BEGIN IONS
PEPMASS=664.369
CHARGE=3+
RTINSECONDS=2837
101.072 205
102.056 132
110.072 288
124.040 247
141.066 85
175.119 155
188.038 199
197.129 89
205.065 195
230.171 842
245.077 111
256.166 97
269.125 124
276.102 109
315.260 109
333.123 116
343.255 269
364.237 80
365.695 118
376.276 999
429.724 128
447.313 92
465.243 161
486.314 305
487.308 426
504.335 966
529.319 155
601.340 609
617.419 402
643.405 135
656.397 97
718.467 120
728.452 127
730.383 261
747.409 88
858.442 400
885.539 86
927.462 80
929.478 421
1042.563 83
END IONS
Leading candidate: [TMT6plex]-IE[Methyl]DEQALGM[Oxidation]QLQK[TMT6plex], probability 90%
Calculated monoisotopic mass: 1990.0811 Da | Share of listed intensity explained: 74% | Backbone bonds with an ion: 10 of 12 | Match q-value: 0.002 | Precursor neutral mass: 1990.085 Da | Order not shown by the fragments: G8-Q10
Identified fragments: 101.072 = Imm-Q; 102.056 = Imm-E; 205.065 = GM[Oxidation] internal; 230.171 = whole tag; 245.077 = DE internal; 276.102 = M[Oxidation]Q internal; 315.260 = a1; 333.123 = GM[Oxidation]Q internal; 343.255 = b1; 376.276 = y1; 486.314 = b2; 487.308 = y2-NH3; 504.335 = y2; 601.340 = b3; 617.419 = y3; 728.452 = y4-NH3; 730.383 = b4; 858.442 = b5; 885.539 = y6-CH4SO; 929.478 = b6; 1042.563 = b7

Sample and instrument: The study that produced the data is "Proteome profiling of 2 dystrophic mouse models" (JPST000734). The biological material was derived from Mus musculus. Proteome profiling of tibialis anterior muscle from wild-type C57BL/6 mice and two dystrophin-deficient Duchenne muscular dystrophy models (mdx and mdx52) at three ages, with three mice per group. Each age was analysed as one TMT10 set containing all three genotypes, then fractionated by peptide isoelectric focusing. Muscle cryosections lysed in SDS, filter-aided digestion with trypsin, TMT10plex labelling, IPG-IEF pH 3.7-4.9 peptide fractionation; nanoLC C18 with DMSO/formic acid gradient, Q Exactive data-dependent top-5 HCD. The sample: strain: C57BL/6 background; material: tibialis anterior muscle; health: mixed: healthy and Duchenne muscular dystrophy models; time: 16 weeks of age; multiplexed genotypes: wild type, mdx, mdx52 (3 mice each); fraction: IEF fraction 38. The digestion used trypsin. MS2 spectra: HCD, acquired on Q Exactive.